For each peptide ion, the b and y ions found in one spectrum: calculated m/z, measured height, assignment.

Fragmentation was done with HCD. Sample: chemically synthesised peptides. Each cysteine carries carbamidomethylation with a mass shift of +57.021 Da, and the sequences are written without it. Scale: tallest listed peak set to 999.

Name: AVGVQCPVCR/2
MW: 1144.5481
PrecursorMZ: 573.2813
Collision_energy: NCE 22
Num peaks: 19
171.113 300 b2
175.119 80 y1
228.134 260 b3
327.203 420 b4
335.150 90 y2
410.184 410 y6^2+
434.218 10 y3
455.261 200 b5
459.718 130 y7^2+
488.229 769 y8^2+
531.271 589 y4
537.763 160 y9^2+
615.292 160 b6
691.301 739 y5
811.413 30 b8
819.360 999 y6
918.428 50 y7
971.444 30 b9
975.450 529 y8

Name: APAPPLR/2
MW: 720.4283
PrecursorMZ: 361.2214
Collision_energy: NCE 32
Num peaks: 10
169.097 460 b2
175.119 130 y1
240.134 50 b3
241.658 470 y4^2+
288.203 20 y2
325.703 60 y6^2+
385.256 330 y3
482.309 999 y4
553.346 589 y5
650.398 130 y6

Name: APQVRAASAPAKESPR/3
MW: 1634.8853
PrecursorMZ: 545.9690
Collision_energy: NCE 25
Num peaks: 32
169.097 70 b2
175.119 10 y1
272.172 20 y2
297.156 20 b3
308.674 100 y5^2+
312.185 30 b6^2+
344.193 20 y6^2+
347.703 50 b7^2+
359.204 110 y3
391.219 110 b8^2+
392.719 999 y7^2+
426.738 190 b9^2+
428.238 90 y8^2+
471.754 30 y9^2+
475.264 90 b10^2+
488.246 300 y4
510.783 70 b11^2+
574.830 70 b12^2+
616.341 190 y5
620.841 50 y12^2+
639.352 60 b13^2+
670.376 70 y13^2+
682.868 20 b14^2+
687.378 140 y6
694.399 30 b7
734.405 170 y14^2+
781.432 90 b8
782.931 70 y15^2+
784.431 300 y7
852.469 450 b9
942.500 20 y9
1020.559 70 b11

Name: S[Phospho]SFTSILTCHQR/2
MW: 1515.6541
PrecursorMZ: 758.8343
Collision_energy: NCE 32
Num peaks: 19
175.119 130 y1
255.038 30 b2
303.178 110 y2
402.106 150 b3
407.703 60 y6^2+
440.236 140 y3
464.245 50 y7^2+
503.154 40 b4
507.761 110 y8^2+
558.285 240 y9^2+
600.267 250 y4
631.819 100 y10^2+
675.335 60 y11^2+
701.315 789 y5
814.399 999 y6
927.483 400 y7
1014.515 659 y8
1115.563 759 y9
1262.631 20 y10

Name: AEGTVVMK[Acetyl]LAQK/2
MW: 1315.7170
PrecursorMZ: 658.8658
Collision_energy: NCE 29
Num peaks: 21
147.113 100 y1
201.087 330 b2
258.108 120 b3
275.171 90 y2
346.208 180 y3
359.156 160 b4
458.225 90 b5
459.293 190 y4
479.791 10 y8^2+
486.265 30 b9^2+
557.293 30 b6
629.398 260 y5
688.333 10 b7
760.439 709 y6
858.439 10 b8
859.507 999 y7
958.575 370 y8
971.523 10 b9
1042.560 10 b10
1059.623 60 y9
1116.645 290 y10

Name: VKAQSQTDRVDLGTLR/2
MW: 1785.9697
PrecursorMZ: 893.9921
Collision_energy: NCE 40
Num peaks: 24
175.119 629 y1
228.171 170 b2
288.203 80 y2
299.208 110 b3
389.251 30 y3
427.266 20 b4
446.272 90 y4
465.280 160 y8^2+
514.298 20 b5
559.356 999 y5
573.317 10 y10^2+
637.347 10 y11^2+
642.357 40 b6
674.383 120 y6
680.863 30 y12^2+
773.452 130 y7
780.410 60 y14^2+
844.458 40 y15^2+
858.432 60 b8
929.553 40 y8
1014.533 40 b9
1113.601 20 b10
1228.628 300 b11
1499.781 60 b14

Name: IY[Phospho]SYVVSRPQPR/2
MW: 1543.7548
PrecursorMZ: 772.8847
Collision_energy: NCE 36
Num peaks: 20
175.119 290 y1
272.172 480 y2
357.121 789 b2
370.712 380 y6^2+
420.246 999 y7^2+
444.153 609 b3
469.780 480 y8^2+
497.283 919 y4
551.312 380 y9^2+
594.828 789 y10^2+
607.216 410 b4
653.384 100 y5
706.285 150 b5
716.343 310 y11^2+
740.416 400 y6
839.485 310 y7
938.553 100 y8
1048.486 210 b8
1188.648 80 y10
1273.598 240 b10

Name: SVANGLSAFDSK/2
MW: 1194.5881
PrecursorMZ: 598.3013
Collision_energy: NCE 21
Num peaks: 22
147.113 20 y1
187.108 849 b2
234.145 140 y2
258.145 300 b3
349.172 110 y3
372.188 130 b4
429.209 60 b5
469.733 40 y9^2+
496.240 370 y4
505.251 410 y10^2+
542.293 70 b6
554.785 40 y11^2+
567.277 180 y5
629.325 20 b7
654.309 639 y6
700.362 20 b8
767.393 150 y7
824.415 410 y8
847.431 20 b9
938.458 460 y9
962.458 40 b10
1009.495 999 y10

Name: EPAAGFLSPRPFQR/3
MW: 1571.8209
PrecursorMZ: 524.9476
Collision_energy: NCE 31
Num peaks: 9
175.119 20 y1
400.730 40 y6^2+
444.246 140 y7^2+
500.788 180 y8^2+
547.299 20 y4
574.322 170 y9^2+
602.833 999 y10^2+
638.352 380 y11^2+
673.870 470 y12^2+

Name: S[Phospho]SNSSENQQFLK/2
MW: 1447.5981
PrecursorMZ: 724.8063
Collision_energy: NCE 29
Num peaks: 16
147.113 280 y1
255.038 40 b2
260.197 220 y2
369.081 60 b3
407.265 250 y3
456.113 50 b4
497.254 10 y8^2+
535.324 150 y4
540.770 50 y9^2+
597.791 40 y10^2+
663.382 120 y5
777.425 300 y6
906.468 280 y7
993.500 470 y8
1080.532 999 y9
1194.575 50 y10

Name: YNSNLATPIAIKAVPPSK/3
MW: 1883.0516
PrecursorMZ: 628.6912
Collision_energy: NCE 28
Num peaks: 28
147.113 66 y1
278.114 604 b2
331.198 66 y3
363.729 22 y7^2+
365.146 121 b3
420.271 22 y8^2+
428.250 834 y4
455.790 66 y9^2+
479.188 55 b4
527.319 55 y5
560.858 834 y11^2+
592.273 110 b5
598.356 154 y6
611.382 582 y12^2+
646.900 999 y13^2+
663.310 11 b6
703.443 373 y14^2+
726.451 132 y7
760.464 230 y15^2+
803.980 779 y16^2+
839.535 88 y8
861.001 121 y17^2+
910.572 132 y9
1023.656 11 y10
1120.709 450 y11
1158.615 11 b11
1221.757 99 y12
1292.794 55 y13

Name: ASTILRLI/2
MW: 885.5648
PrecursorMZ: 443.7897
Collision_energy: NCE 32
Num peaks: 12
132.102 40 y1
159.076 90 b2
245.186 30 y2
260.124 20 b3
314.231 50 y5^2+
401.287 170 y3
514.371 999 y4
627.455 519 y5
642.393 40 b6
728.503 390 y6
755.477 10 b7
815.535 100 y7